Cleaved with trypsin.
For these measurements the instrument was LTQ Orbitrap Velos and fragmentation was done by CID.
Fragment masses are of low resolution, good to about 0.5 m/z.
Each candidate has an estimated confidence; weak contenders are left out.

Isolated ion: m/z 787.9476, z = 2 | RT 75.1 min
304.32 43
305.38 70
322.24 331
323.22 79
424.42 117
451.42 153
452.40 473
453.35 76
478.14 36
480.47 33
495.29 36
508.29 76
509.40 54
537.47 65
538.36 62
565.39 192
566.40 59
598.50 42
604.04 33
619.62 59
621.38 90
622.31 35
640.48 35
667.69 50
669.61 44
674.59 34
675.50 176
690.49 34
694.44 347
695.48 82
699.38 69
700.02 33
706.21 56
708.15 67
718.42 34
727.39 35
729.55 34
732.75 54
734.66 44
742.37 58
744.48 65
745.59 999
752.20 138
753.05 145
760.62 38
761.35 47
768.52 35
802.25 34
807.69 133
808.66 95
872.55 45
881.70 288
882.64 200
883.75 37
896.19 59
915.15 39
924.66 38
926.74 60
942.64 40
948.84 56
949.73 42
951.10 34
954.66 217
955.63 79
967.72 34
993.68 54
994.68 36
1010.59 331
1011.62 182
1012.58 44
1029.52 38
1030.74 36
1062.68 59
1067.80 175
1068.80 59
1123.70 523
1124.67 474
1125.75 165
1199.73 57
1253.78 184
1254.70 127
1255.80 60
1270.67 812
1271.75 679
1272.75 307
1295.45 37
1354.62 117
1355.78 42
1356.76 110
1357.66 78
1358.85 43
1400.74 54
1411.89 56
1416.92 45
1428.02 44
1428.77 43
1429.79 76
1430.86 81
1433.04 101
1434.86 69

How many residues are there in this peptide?
Residue count: 10.

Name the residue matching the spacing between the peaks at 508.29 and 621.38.
A difference of 113.09 is observed; it matches leucine or isoleucine (L/I), residue mass 113.08.

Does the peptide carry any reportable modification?
Yes, as follows: an iTRAQ 8-plex tag on the N-terminus.

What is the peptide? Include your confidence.
[iTRAQ8plex]-FLELFLGEFR
Confidence in the match: 99%

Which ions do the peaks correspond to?
304.32 y2-H2O, 322.24 y2, 424.42 a1, 451.42 y3, 452.40 b1, 453.35 b1 M+1, 508.29 y4, 537.47 a2, 565.39 b2, 566.40 b2 M+1, 621.38 y5, 622.31 y5 M+1, 694.44 b3, 695.48 b3 M+1, 768.52 y6, 807.69 b4, 881.70 y7, 882.64 y7 M+1, 954.66 b5, 955.63 b5 M+1, 993.68 y8-NH3, 994.68 y8-NH3 M+1, 1010.59 y8, 1011.62 y8 M+1, 1067.80 b6, 1068.80 b6 M+1, 1123.70 y9, 1253.78 b8, 1254.70 b8 M+1

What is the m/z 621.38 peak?
Peak m/z 621.38 -> y5: the last 5 residues (LGEFR), charge 1+.

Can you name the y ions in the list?
y2, y3, y4, y5, y6, y7, y8 and y9.

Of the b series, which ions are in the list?
b1, b2, b3, b4, b5, b6 and b8.